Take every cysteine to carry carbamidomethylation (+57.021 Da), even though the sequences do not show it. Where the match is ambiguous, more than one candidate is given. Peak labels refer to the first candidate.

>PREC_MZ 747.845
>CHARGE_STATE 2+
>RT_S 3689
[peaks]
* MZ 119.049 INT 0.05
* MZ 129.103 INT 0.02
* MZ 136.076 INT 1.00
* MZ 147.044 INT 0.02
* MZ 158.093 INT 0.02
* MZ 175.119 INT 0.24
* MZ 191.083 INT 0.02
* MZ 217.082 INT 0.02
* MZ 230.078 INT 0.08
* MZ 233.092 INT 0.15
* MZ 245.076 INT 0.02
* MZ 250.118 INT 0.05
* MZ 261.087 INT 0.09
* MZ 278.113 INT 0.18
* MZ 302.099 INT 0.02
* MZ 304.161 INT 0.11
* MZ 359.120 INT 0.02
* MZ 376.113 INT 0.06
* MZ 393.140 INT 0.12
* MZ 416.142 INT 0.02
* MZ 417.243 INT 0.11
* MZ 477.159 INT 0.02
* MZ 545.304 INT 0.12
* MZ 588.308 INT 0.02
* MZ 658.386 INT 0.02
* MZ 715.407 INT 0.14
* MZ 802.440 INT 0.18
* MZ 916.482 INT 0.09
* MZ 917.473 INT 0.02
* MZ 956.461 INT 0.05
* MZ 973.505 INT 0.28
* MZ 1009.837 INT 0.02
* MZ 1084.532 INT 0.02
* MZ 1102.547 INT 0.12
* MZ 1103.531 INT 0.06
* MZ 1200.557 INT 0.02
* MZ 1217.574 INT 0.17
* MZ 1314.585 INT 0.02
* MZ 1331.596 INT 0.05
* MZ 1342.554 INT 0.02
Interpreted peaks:
imm(Y)	136.076
y1-NH3	158.093
y1	175.119
internal DE-CO	217.082
internal ND	230.078
internal DE	245.076
a2	250.118
b2-NH3	261.087
b2	278.113
internal DEG	302.099
y2	304.161
internal NDE	359.120
b3-NH3	376.113
b3	393.140
internal NDEG	416.142
y3	417.243
y4	545.304
y5	658.386
y6	715.407
y7	802.440
y8	916.482
y9	973.505
y10-H2O	1084.532
y10	1102.547
y11-NH3	1200.557
y11	1217.574
y12-NH3	1314.585
Top hit: YNDEGNSGIQLER [99%]
Formula: C61H95N19O25 | Explained intensity: 86% | Protein match: Tubulin beta chain (LOC100819883, I1K7J4) | Stretches of unproven order: Y1-N2

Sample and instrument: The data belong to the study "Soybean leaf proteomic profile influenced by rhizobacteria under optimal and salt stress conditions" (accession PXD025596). The sample originates from Glycine max. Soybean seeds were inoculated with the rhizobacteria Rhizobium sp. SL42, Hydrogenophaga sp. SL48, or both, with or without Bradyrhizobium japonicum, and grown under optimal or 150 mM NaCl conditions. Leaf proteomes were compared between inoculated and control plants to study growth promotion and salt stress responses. The sample: material: leaf; setting: growth chamber, vermiculite; time: 28 days after planting. Enzyme: trypsin. Spectra were acquired on Q Exactive HF.